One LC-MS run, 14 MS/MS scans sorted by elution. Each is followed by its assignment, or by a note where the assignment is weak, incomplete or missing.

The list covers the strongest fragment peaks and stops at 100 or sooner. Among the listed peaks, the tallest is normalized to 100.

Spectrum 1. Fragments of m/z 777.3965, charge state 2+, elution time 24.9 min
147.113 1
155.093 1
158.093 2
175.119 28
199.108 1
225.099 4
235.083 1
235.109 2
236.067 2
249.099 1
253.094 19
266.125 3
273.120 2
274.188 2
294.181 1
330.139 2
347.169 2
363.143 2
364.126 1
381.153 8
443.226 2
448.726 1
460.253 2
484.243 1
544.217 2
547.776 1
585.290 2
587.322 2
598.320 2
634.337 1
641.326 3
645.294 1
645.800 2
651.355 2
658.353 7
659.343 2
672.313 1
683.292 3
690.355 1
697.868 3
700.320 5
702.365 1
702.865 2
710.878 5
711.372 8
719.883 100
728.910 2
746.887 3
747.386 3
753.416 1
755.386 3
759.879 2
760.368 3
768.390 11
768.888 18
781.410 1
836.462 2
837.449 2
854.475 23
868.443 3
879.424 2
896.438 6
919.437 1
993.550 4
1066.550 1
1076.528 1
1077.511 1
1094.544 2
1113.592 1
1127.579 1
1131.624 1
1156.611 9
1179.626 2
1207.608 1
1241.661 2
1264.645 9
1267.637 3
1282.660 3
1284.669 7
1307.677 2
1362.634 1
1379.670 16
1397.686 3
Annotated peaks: 175.12 y1 +R | 347.17 y3 +GD | 460.25 y4 +L | 658.35 y6 +PT | 854.48 y8 +PV | 587.32 y10 2+ +YR | 651.36 y11 2+ +Q | 719.88 y12 2+ +H | 253.09 b2 +N[+0.9840]H | 381.15 b3 +Q | 544.22 b4 +Y | 700.32 b5 +R | 896.44 b7 +PV | 448.73 b7 2+ | 1094.54 b9 +PT | 547.78 b9 2+ | 1264.65 b11 +LG | 1379.67 b12 +D | 158.09 y1-NH3 | 273.12 y2-NH3 | 330.14 y3-NH3 | 443.23 y4-NH3 | 641.33 y6-NH3 | 836.46 y8-H2O | 837.45 y8-NH3 | 993.55 y9-NH3 | 1156.61 y10-NH3 | 1284.67 y11-NH3 | 710.88 y12-H2O 2+ | 711.37 y12-NH3 2+ | 235.08 b2-H2O | 236.07 b2-NH3 | 363.14 b3-H2O | 364.13 b3-NH3 | 683.29 b5-NH3 | 879.42 b7-NH3 | 1076.53 b9-H2O | 1077.51 b9-NH3 | 1362.63 b12-NH3 | 225.10 a2 | 868.44 a7 | 1066.55 a9 | 768.39 prec-H2O 2+ | 768.89 prec-NH3 2+ | 199.11 int. PT | 266.13 int. HQ | 294.18 int. PVP | 484.24 int. PTLGD | 585.29 int. HQYR
Top candidate: N[+0.9840]HQYRPVPTLGDR, 99%
Modifications: deamidation on N1
Chemical formula: C67H104N22O21
Mass error: +2.4 ppm
Matched intensity: 85%
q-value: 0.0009
Protein: Glycoprotein m6b (Gpm6b, A2AEG6)
Protein positions: 41-53
Taxon: Mus musculus
Precursor neutral mass: 1552.778 Da

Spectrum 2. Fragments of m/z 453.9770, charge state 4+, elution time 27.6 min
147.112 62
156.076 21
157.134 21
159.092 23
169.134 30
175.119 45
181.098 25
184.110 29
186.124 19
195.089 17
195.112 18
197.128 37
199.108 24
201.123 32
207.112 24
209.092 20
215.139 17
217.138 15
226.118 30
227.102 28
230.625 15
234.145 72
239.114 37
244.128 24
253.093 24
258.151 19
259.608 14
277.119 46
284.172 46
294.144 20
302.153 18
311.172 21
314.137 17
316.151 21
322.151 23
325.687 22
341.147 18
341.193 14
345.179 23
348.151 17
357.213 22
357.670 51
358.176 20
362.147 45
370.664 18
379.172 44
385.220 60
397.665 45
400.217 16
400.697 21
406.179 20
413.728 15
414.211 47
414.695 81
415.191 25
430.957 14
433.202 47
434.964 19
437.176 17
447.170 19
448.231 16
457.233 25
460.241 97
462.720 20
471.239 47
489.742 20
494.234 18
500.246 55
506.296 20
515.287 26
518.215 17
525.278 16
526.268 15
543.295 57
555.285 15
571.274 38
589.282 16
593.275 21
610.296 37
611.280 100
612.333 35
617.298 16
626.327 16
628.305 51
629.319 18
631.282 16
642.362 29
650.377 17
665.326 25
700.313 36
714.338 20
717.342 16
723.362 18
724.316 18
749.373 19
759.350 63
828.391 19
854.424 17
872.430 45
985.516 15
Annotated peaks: 147.11 y1 +K | 284.17 y2 +H | 385.22 y3 +T | 500.25 y4 +D | 628.31 y5 +Q | 759.35 y6 +M | 872.43 y7 +L | 985.52 y8 +L | 311.17 b3 +NPV | 448.23 b4 +H | 379.17 b7 2+ +N[+0.9840]GH | 414.70 b8 2+ +A | 471.24 b9 2+ +L | 610.30 y5-H2O | 611.28 y5-NH3 | 854.42 y7-H2O | 294.14 b3-NH3 | 370.66 b7-NH3 2+ | 406.18 b8-NH3 2+ | 462.72 b9-NH3 2+ | 184.11 a2
Top candidate: NPVHN[+0.9840]GHALLMQDTHK, 90%
Modifications: deamidation on N5
Chemical formula: C77H121N25O24S
Mass error: +2.9 ppm
Matched intensity: 30%
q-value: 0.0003
Protein: Bifunctional 3'-phosphoadenosine 5'-phosphosulfate synthase 1 (Papss1, Q60967)
Protein positions: 422-437
Taxon: Mus musculus
Precursor neutral mass: 1811.879 Da

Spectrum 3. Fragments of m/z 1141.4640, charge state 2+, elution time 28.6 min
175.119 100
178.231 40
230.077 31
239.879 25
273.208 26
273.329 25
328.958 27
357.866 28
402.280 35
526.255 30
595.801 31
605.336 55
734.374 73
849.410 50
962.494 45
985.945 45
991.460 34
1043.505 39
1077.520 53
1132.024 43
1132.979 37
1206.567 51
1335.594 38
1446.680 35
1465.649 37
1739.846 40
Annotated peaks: 175.12 y1 +R | 605.34 y6 | 734.37 y7 +E | 849.41 y8 +D | 962.49 y9 +L | 1077.52 y10 +D | 1206.57 y11 +E | 1335.59 y12 +E | 230.08 b3 +DGG
Top candidate: DGGLDDDEEEEDLDEGSGTKR as its M+1 isotope, 90%
Modifications: none
Chemical formula: C88H137N25O46
Matched intensity: 46%
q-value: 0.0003
Protein: General transcription factor 3C polypeptide 1 (Gtf3c1, Q8K284)
Protein positions: 1603-1623
Taxon: Mus musculus
Precursor neutral mass: 2280.913 Da (M+1 peak)

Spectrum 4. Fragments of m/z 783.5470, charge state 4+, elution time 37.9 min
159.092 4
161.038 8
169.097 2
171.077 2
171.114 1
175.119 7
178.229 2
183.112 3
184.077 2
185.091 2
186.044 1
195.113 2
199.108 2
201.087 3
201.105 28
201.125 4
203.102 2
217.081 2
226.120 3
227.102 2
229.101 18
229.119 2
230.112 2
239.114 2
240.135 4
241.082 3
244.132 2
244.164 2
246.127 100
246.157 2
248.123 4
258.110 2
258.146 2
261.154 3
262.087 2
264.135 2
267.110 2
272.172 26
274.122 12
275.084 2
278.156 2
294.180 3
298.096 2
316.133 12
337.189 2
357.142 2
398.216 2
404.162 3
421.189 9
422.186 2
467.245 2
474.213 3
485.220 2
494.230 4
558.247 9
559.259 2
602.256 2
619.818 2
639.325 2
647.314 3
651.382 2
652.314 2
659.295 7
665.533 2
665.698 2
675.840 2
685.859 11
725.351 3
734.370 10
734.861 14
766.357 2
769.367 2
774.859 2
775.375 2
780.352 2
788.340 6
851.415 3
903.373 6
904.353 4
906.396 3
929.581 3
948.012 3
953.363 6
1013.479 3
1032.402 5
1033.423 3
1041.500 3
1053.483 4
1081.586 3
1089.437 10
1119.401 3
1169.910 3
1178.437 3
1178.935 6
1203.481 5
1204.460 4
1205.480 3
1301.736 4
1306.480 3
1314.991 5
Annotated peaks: 261.15 y2 +NK | 421.19 y3 +C[+57.0215] | 558.25 y4 +H | 659.30 y5 +T | 788.34 y6 +E | 903.37 y7 +D | 1032.40 y8 +E | 1089.44 y9 +G | 1203.48 y10 +N | 1178.44 y19 2+ | 1314.99 y21 2+ +SW | 274.12 b2 +C[+57.0215]I | 244.13 y2-NH3 | 404.16 y3-NH3 | 1119.40 y18-NH3 2+ | 1169.91 y19-NH3 2+ | 1306.48 y21-NH3 2+ | 246.13 a2 | 316.13 int. PMS | 159.09 imm. W | 1178.94 y19 2+ isotope
Top candidate: C[+57.0215]IPMSWTC[+57.0215]DKEDDC[+57.0215]ENGEDETHC[+57.0215]NK as its M+1 isotope, 95%
Modifications: carbamidomethylation on C1, carbamidomethylation on C8, carbamidomethylation on C14 and carbamidomethylation on C23
Chemical formula: C122H184N36O51S5
Matched intensity: 42%
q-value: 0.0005
Protein: Prolow-density lipoprotein receptor-related protein 1 (Lrp1, Q91ZX7)
Protein positions: 2709-2733
Taxon: Mus musculus
Precursor neutral mass: 3130.159 Da (M+1 peak)

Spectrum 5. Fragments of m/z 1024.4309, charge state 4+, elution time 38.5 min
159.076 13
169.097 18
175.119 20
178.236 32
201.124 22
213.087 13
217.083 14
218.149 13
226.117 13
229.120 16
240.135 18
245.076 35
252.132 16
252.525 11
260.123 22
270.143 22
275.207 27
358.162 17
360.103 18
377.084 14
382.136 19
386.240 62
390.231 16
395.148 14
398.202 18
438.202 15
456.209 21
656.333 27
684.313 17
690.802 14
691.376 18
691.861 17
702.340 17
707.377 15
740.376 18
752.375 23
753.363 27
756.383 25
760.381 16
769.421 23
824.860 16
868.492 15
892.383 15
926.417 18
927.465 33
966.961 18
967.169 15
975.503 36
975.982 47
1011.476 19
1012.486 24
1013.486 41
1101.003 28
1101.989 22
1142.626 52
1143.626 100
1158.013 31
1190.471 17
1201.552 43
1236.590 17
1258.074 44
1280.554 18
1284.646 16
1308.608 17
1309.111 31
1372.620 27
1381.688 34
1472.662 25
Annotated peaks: 275.21 y2 +KK | 390.23 y3 +D | 656.33 y5 +HE | 769.42 y6 +L | 868.49 y7 +V | 1284.65 y11 | 1381.69 y12 +P | 1101.00 y19 2+ | 702.34 b6 | 1190.47 b10 | 213.09 b2-H2O | 456.21 b4-H2O | 684.31 b6-H2O
Top candidate: ETKDLDEDEDEDEDDVGEHEDDHPGMEVVLHEDKK as its M+2 isotope, 90%
Modifications: none
Chemical formula: C166H250N44O75S
Matched intensity: 17%
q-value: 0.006
Protein: 116 kDa U5 small nuclear ribonucleoprotein component (Eftud2, O08810)
Protein positions: 29-63
Taxon: Mus musculus
Precursor neutral mass: 4093.694 Da (M+2 peak)

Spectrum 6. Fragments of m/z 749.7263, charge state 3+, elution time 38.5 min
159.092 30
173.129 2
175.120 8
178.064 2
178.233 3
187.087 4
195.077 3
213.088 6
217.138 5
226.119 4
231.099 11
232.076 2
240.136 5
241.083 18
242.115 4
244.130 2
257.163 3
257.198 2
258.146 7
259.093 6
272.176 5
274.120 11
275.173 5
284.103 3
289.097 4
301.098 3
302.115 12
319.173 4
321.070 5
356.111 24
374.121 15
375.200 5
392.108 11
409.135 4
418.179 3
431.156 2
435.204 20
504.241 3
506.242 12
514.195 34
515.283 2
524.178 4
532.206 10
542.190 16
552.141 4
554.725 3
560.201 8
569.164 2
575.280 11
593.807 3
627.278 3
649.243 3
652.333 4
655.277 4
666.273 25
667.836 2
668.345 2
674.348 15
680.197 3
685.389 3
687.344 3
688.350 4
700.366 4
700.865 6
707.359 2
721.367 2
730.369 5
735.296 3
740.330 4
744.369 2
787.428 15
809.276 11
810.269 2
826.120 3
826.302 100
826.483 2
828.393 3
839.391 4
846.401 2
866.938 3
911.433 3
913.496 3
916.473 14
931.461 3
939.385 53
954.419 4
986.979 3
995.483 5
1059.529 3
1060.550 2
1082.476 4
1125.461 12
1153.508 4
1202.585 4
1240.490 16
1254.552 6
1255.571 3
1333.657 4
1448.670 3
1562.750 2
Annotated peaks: 175.12 y1 +R | 787.43 y6 | 916.47 y7 +E | 700.37 y11 2+ | 258.15 b3 +ASV | 418.18 b4 +C[+57.0215] | 504.24 b9 2+ | 730.37 b13 2+ | 240.14 b3-H2O | 721.37 b13-H2O 2+ | 700.87 y11 2+ isotope
Top candidate: ASVC[+57.0215]KTISC[+57.0215]LLPEDLEVRR as its M+1 isotope, 35%
Precursor neutral mass: 2246.157 Da (M+1 peak)

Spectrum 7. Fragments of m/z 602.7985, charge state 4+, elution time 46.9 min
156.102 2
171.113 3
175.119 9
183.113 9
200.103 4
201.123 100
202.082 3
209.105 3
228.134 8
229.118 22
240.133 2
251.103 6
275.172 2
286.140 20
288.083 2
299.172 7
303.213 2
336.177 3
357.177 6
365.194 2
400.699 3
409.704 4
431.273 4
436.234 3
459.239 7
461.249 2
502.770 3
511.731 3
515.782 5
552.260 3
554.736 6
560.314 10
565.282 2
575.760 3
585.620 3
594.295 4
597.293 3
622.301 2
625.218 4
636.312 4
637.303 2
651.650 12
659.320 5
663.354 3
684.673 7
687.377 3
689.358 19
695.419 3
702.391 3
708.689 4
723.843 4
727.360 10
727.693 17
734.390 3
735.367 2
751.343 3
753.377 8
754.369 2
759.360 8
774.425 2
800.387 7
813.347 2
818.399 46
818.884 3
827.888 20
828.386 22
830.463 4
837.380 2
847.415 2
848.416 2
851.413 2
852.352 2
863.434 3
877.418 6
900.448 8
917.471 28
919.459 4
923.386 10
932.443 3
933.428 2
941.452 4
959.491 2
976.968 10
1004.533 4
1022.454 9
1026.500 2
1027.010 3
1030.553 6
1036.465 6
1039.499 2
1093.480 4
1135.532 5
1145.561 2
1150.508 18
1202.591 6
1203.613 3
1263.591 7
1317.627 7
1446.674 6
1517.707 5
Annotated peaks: 175.12 y1 +R | 303.21 y2 +K | 431.27 y3 +Q | 560.31 y4 +E | 689.36 y5 +E | 818.40 y6 +E | 409.70 y6 2+ | 917.47 y7 +V | 459.24 y7 2+ | 1030.55 y8 +I | 515.78 y8 2+ | 1202.59 y10 +GD | 1317.63 y11 +N[+0.9840] | 659.32 y11 2+ | 1446.67 y12 +E | 723.84 y12 2+ | 1517.71 y13 +A | 759.36 y13 2+ | 827.89 y14 2+ +H | 552.26 y14 3+ | 877.42 y15 2+ +V | 941.45 y16 2+ +Q | 976.97 y17 2+ +A | 651.65 y17 3+ | 1026.50 y18 2+ +V | 684.67 y18 3+ | 727.36 y20 3+ +GA | 229.12 b2 +DL | 286.14 b3 +G | 357.18 b4 +A | 1263.59 b13 | 336.18 y5-H2O 2+ | 800.39 y6-H2O | 400.70 y6-H2O 2+ | 900.45 y7-NH3 | 818.88 y14-H2O 2+ | 932.44 y16-H2O 2+ | 851.41 b17-H2O 2+ | 201.12 a2 | 171.11 int. LG | 200.10 int. AQ | 209.11 int. HA | 228.13 int. QV | 288.08 int. N[+0.9840]GD | 299.17 int. VAQ | 365.19 int. QVH | 436.23 int. AQVH | 727.69 y20 3+ isotope | 828.39 y14 2+ isotope | 1027.01 y18 2+ isotope
Top candidate: DLGAVAQVHAEN[+0.9840]GDIVEEEQKR, 98%
Modifications: deamidation on N12
Chemical formula: C100H162N30O39
Mass error: +1.4 ppm
Matched intensity: 73%
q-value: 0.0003
Protein: Dihydropyrimidinase-related protein 4 (Dpysl4, O35098)
Protein positions: 190-211
Taxon: Mus musculus
Precursor neutral mass: 2407.165 Da

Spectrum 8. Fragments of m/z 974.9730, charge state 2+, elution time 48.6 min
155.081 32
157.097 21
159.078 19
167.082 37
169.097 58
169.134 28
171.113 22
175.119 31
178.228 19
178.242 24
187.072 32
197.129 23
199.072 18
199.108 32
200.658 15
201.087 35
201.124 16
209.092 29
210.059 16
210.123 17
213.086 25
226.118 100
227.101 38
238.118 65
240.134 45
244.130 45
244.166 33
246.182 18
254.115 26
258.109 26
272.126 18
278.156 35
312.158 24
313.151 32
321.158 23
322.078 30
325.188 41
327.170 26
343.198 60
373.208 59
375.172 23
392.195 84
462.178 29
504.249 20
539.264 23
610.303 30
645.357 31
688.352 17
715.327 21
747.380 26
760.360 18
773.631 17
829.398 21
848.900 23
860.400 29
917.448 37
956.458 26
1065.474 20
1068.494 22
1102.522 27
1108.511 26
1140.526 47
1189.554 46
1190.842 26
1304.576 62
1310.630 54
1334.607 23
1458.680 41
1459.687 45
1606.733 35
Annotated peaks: 278.16 y2 +MK | 392.20 y3 +N | 539.26 y4 +F | 610.30 y5 +A | 860.40 y7 +SY | 1102.52 y9 +LE | 1189.55 y10 +S | 1304.58 y11 +N[+0.9840] | 760.36 y13 2+ +SK | 1606.73 y14 +S | 917.45 y16 2+ +KV | 244.13 b2 +DK | 343.20 b3 +V | 645.36 b6 +SSK | 375.17 y3-NH3 | 226.12 b2-H2O | 227.10 b2-NH3 | 325.19 b3-H2O | 829.40 b8-H2O
Top candidate: DKVSSKN[+0.9840]SLESYAFNMK, 99%
Modifications: deamidation on N7
Chemical formula: C84H133N21O30S
Mass error: +3.4 ppm
Matched intensity: 35%
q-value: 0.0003
Protein: Heat shock cognate 71 kDa protein (Hspa8, P63017)
Protein positions: 534-550
Taxon: Mus musculus
Precursor neutral mass: 1947.931 Da

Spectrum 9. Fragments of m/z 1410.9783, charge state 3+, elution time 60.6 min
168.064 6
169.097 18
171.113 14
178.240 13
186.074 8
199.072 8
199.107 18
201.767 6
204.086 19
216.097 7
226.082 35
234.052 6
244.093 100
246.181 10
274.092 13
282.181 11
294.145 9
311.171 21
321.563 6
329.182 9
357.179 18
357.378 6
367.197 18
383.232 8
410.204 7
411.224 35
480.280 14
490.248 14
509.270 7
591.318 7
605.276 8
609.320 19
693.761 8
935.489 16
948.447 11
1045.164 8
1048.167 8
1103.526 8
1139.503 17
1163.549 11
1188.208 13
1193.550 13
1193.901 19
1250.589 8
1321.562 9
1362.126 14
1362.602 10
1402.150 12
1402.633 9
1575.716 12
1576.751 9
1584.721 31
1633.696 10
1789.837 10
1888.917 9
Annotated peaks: 246.18 y2 +VK | 490.25 y4 +ED | 605.28 y5 +D | 948.45 y8 +TIE | 1163.55 y10 +NT | 1250.59 y11 +S | 1633.70 y29 2+ | 244.09 b2 +EN | 357.18 b3 +I | 1139.50 y21-H2O 2+ | 1584.72 y29-H3PO4 2+ | 1789.84 y33-H3PO4 2+ | 226.08 b2-H2O | 216.10 a2 | 329.18 a3 | 282.18 int. PAL | 367.20 int. PTPA | 411.22 int. PALE | 480.28 int. PTPAL | 609.32 int. PTPALE
Top candidate: ENIPTPALEPQT[+79.9663]TVIHNPDGN[+0.9840]KESTESSNTTIEDEDVK, 40%; or ENIPTPALEPQT[+79.9663]TVIHN[+0.9840]PDGNKESTESSNTTIEDEDVK, 30%; or ENIPTPALEPQ[+0.9840]T[+79.9663]TVIHNPDGNKESTESSNTTIEDEDVK, 10%
Precursor neutral mass: 4229.913 Da

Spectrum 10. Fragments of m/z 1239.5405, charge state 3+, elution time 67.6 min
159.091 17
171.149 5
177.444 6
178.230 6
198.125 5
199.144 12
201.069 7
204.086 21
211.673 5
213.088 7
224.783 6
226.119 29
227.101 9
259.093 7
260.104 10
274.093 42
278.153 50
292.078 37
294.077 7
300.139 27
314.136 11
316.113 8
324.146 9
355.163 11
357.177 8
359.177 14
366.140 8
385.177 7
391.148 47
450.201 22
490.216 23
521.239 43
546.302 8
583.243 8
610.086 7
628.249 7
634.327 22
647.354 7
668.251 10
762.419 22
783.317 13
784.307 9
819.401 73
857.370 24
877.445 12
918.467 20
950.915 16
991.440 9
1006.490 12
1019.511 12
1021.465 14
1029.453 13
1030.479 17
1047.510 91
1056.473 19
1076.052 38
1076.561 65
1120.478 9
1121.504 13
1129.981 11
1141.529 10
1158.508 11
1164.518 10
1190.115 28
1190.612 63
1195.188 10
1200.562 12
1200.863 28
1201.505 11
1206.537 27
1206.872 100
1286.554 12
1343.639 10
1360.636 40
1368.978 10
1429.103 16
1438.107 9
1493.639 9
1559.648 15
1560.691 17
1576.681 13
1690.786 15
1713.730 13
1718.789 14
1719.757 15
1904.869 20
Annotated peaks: 278.15 y2 +MK | 450.20 y4 +GD | 521.24 y5 +A | 634.33 y6 +L | 762.42 y7 +K | 877.45 y8 +D | 1006.49 y9 +E | 546.30 b4 | 647.35 b5 +T | 819.40 b7 +GD | 918.47 b8 +V | 1047.51 b9 +E | 1360.64 b12 +PTD | 1718.79 b16 | 1904.87 b17 +W | 1021.47 b18 2+ +H | 1576.68 y14-H3PO4 | 1713.73 y15-H3PO4 | 857.37 y15-H3PO4 2+ | 1029.45 y18-H3PO4 2+ | 1030.48 b9-NH3 | 1019.51 a9 | 1690.79 a16 | 1206.54 prec-H3PO4 3+ | 314.14 int. PTD | 316.11 int. DAE | 357.18 int. LAGD | 159.09 imm. W | 1206.87 prec-H3PO4 3+ isotope
Top candidate: REFITGDVEPTDAESAWHS[+79.9663]ENEEEDKLAGDMK as its M+1 isotope, 99%
Modifications: phosphorylation on S19
Chemical formula: C153H232N41O63PS
Matched intensity: 45%
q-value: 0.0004
Protein: Nucleosome assembly protein 1-like 4 (Nap1l4, Q78ZA7)
Protein positions: 107-138
Taxon: Mus musculus
Precursor neutral mass: 3715.600 Da (M+1 peak)

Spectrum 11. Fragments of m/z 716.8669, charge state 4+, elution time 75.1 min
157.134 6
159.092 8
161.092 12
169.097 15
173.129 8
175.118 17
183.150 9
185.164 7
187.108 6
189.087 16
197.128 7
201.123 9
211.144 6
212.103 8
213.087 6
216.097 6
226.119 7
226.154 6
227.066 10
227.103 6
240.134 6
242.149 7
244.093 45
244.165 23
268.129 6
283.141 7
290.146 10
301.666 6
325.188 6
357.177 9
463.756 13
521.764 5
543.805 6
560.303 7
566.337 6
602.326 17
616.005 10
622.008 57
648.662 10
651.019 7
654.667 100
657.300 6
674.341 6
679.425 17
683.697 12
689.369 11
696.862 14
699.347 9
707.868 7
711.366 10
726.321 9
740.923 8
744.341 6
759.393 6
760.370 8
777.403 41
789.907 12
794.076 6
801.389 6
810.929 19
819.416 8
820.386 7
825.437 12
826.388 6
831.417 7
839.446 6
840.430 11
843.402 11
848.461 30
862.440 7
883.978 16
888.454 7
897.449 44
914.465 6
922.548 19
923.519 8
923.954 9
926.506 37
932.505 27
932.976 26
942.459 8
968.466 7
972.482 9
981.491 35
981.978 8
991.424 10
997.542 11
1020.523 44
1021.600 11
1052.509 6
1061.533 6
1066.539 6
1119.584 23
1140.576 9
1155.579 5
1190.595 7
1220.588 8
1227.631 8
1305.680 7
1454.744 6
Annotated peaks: 175.12 y1 +R | 290.15 y2 +N[+0.9840] | 169.10 y4 3+ +SK | 602.33 y5 +P | 301.67 y5 2+ | 926.51 y8 +PLN | 463.76 y8 2+ | 997.54 y9 +A | 1227.63 y11 +TE | 711.37 y19 3+ | 794.08 y21 3+ +TF | 244.09 b2 +DQ | 357.18 b3 +L | 820.39 b7 | 819.42 b14 2+ | 897.45 b24 3+ | 699.35 y6-NH3 | 227.07 b2-NH3 | 216.10 a2 | 325.19 int. PLN
Top candidate: DQLQTFSEEHPVLLTEAPLNPSKN[+0.9840]R, 98%
Modifications: deamidation on N24
Chemical formula: C125H198N34O43
Mass error: +1.1 ppm
Matched intensity: 23%
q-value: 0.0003
Protein: Beta-centractin (Actr1b, Q8R5C5)
Protein positions: 97-121
Taxon: Mus musculus
Precursor neutral mass: 2863.438 Da

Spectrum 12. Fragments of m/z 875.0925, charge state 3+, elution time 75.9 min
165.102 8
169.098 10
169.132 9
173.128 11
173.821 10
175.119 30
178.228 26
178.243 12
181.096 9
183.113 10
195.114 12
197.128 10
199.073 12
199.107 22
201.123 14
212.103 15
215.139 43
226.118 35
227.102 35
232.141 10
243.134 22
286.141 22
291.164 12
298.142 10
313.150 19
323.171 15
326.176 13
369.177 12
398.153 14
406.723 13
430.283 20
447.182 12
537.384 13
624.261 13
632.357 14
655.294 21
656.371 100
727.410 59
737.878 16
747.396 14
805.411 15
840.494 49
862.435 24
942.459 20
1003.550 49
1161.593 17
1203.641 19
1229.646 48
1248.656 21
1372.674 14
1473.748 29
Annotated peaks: 175.12 y1 +R | 232.14 y2 +G | 430.28 y4 +VV | 656.37 y6 +PE | 727.41 y7 +A | 840.49 y8 +L | 1003.55 y9 +Y | 1229.65 y11 +PE | 243.13 b2 +LE | 942.46 y17-H3PO4 2+ | 398.15 b4-NH3 | 215.14 a2 | 169.10 int. AP | 199.11 int. EP-CO | 227.10 int. EP | 286.14 int. N[+0.9840]GL | 298.14 int. APE
Top candidate: LEN[+0.9840]GLIKEPC[+57.0215]GT[+79.9663]PEYLAPEVVGR as its M+1 isotope, 85%
Modifications: deamidation on N3, carbamidomethylation on C10 and phosphorylation on T12
Chemical formula: C112H181N28O40PS
Matched intensity: 52%
Protein: CaM kinase-like vesicle-associated protein (Camkv, Q3UHL1)
Protein positions: 172-194
Taxon: Mus musculus
Precursor neutral mass: 2622.256 Da (M+1 peak)

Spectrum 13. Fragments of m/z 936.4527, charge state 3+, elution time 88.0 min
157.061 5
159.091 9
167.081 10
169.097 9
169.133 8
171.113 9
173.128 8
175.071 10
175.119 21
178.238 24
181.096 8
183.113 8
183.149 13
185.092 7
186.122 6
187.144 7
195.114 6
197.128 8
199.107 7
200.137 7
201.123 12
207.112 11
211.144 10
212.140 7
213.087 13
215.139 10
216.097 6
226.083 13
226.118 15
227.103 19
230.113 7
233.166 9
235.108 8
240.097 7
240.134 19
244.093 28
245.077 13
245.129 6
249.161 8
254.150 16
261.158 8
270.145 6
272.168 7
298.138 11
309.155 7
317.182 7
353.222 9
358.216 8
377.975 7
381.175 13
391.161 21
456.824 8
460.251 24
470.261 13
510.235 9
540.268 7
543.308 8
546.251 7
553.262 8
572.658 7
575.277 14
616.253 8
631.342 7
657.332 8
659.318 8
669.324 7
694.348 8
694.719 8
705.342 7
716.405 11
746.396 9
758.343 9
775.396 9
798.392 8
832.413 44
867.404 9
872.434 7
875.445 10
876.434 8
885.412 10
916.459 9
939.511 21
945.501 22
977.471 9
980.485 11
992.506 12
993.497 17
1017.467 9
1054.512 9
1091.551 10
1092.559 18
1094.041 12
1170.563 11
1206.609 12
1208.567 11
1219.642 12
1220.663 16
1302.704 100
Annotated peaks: 175.12 y1 +R | 272.17 y2 +P | 460.25 y4 +ST | 575.28 y5 +D | 775.40 y7 +TV | 832.41 y8 +G | 945.50 y9 +L | 1092.56 y10 +F | 1302.70 y12 +PL | 175.07 b2 +SS | 1094.04 y20-H3PO4 2+ | 157.06 b2-H2O | 244.09 b3-H2O | 391.16 b4-H2O
Top candidate: SSSFIS[+79.9663]SIDDEQKPLFLGTVDSTPR as its M+1 isotope, 45%; or SSSFISS[+79.9663]IDDEQKPLFLGTVDSTPR as its M+1 isotope, 40%
The site of the modification is ambiguous.
Protein: Voltage-gated inwardly rectifying potassium channel KCNH7 (Kcnh7, Q9ER47)
Protein positions: 933-957
Taxon: Mus musculus
Precursor neutral mass: 2806.336 Da (M+1 peak)

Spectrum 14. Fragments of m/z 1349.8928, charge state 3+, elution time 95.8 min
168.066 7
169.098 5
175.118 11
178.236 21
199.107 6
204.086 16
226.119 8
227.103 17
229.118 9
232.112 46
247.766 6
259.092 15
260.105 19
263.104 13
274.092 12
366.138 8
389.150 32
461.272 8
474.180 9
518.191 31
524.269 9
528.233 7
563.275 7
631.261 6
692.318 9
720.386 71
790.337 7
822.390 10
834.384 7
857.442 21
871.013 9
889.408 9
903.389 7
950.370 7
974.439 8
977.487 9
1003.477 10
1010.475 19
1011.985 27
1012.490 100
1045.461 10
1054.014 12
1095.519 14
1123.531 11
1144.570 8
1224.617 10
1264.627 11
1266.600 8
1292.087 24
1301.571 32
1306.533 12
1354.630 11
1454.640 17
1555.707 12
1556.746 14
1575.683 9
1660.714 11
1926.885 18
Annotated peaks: 175.12 y1 +R | 524.27 y4 +AMF | 720.39 y6 +PV | 857.44 y7 +H | 1264.63 y10 +MYL | 834.38 y14 2+ | 260.11 b2 +C[+57.0215]V | 389.15 b3 +E | 518.19 b4 +E | 232.11 a2
Top candidate: C[+57.0215]VEELPEWNFDGSSTFQS[+79.9663]EGSNSDMYLHPVAMFR as its M+1 isotope, 15%; or C[+57.0215]VEELPEWNFDGS[+79.9663]STFQSEGSNSDMYLHPVAMFR as its M+1 isotope, 15%; or C[+57.0215]VEELPEWNFDGSS[+79.9663]TFQSEGSNSDMYLHPVAMFR as its M+1 isotope, 15%; or C[+57.0215]VEELPEWN[+0.9840]FDGSSTFQSEGSNS[+79.9663]DMYLHPVAMFR, 10%
Precursor neutral mass: 4046.657 Da (M+1 peak)

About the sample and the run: The biological source of the sample is Mus musculus. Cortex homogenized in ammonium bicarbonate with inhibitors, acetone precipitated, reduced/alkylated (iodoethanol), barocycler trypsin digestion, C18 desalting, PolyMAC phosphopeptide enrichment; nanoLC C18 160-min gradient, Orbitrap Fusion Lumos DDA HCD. Recorded for this sample: strain: C57; material: sensorimotor cortex homogenate; treatment: alpha-synuclein preformed fibrils; time: 3 months post-injection; extract: phosphopeptide enrichment (PolyMAC). The proteins had been digested by trypsin. Fragmentation: HCD; instrument: Orbitrap Fusion Lumos.